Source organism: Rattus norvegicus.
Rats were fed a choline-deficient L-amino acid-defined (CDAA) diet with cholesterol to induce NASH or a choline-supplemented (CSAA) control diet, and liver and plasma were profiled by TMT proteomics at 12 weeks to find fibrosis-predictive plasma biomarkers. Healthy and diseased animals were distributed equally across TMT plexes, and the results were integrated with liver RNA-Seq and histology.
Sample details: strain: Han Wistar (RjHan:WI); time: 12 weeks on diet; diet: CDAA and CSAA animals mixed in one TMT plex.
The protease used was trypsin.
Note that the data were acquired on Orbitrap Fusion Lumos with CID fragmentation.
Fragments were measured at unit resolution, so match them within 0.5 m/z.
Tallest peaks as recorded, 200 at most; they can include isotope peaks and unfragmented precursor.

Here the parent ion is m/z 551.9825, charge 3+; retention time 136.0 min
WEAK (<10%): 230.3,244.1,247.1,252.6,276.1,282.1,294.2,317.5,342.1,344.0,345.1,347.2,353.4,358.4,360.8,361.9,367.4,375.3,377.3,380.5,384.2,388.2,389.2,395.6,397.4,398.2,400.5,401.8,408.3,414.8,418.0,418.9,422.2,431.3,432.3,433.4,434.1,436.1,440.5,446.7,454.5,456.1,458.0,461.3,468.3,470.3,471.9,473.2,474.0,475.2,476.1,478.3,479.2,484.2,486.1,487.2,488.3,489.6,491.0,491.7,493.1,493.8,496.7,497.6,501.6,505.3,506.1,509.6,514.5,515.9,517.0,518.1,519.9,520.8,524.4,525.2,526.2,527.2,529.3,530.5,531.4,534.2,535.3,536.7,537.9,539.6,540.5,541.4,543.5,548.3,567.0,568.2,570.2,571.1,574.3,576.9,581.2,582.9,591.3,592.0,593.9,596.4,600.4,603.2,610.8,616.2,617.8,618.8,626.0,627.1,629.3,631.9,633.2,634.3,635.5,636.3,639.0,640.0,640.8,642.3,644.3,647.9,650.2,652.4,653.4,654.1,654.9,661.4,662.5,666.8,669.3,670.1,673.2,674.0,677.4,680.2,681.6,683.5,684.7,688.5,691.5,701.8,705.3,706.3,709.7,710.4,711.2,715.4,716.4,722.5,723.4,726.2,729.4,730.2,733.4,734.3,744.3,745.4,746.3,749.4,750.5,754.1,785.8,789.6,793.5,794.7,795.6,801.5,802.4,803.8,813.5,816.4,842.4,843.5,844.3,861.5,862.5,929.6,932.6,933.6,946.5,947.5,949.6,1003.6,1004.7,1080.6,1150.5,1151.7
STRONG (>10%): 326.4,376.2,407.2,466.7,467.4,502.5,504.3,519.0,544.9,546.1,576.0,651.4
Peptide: (tmt)-FTPSAQAAFQK(tmt)
Match probability: 99%
Also possible: n/a
Modified residues: a TMT 6/10/11-plex tag on the N-terminus and a TMT 6/10/11-plex tag on K11 | Formula: C71[13C]8H122N16[15N]2O20 | Matched intensity: 51% | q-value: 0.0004 | Stretches of unproven order: F1-T2, P3-Q6
Fragment assignments: 502.5 (b8++); 576.0 (b9++); 504.3 (y2+); 466.7 (b7++); 651.4 (y3+); 376.2 (y1+); 326.4 (y3++); 1003.6 (b8+); 843.5 (b6-H2O+); 722.5 (y4+); 505.3 (y2+ isotope); 652.4 (y3+ isotope); 1004.7 (b8+ isotope); 431.3 (b6++); 932.6 (b7+); 397.4 (y5++); 478.3 (b2+); 861.5 (b6+); 723.4 (y4+ isotope); 862.5 (b6+ isotope); 933.6 (b7+ isotope); 844.3 (b6-H2O+ isotope)